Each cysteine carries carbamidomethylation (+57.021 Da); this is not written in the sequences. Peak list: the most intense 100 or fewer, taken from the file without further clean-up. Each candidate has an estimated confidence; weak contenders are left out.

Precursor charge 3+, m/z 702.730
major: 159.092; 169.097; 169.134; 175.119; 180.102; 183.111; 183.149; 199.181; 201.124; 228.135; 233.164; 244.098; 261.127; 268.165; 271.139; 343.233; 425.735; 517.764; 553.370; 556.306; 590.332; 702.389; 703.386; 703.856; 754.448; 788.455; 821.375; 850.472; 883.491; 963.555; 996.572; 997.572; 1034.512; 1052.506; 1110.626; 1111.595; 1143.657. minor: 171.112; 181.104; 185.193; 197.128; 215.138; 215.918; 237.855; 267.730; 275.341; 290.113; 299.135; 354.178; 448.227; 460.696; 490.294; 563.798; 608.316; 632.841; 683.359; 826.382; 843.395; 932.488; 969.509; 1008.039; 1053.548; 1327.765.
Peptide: LM[+15.9949]PLHK[+43.0058]ALFIESNPIPVK (very likely, 90%)
Mods: oxidation on M2 and carbamylation on K6
Chemical formula: C98H160N24O25S
Calculated monoisotopic mass: 2105.1707 Da
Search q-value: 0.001
Measured neutral mass: 2105.168 Da
Order not fixed by the main ion series: L1-M2, P3-H5, S12-N13, P14-I15, P16-K18
Annotation: 197.128 -> b2-64, 261.127 -> b2, 299.135 -> int. SNP, 343.233 -> y3, 425.735 -> b7^2+, 553.370 -> y5, 608.316 -> b5, 754.448 -> y7, 850.472 -> b7, 883.491 -> y8, 963.555 -> b8, 996.572 -> y9, 1110.626 -> b9, 1143.657 -> y10, 1327.765 -> y12

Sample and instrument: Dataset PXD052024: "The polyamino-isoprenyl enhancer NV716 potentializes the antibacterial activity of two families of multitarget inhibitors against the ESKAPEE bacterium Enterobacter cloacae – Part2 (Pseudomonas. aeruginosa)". Taxonomy: Pseudomonas aeruginosa BWHPSA046. Sample details: strain: PAO1; material: total cell lysate; extract: streptavidin enrichment of desthiobiotin-clicked proteins. The protein sample was treated with trypsin for digestion. Acquired on Q Exactive Plus. Processing: isotope clusters collapsed and converted to charge 1; other peaks left as measured.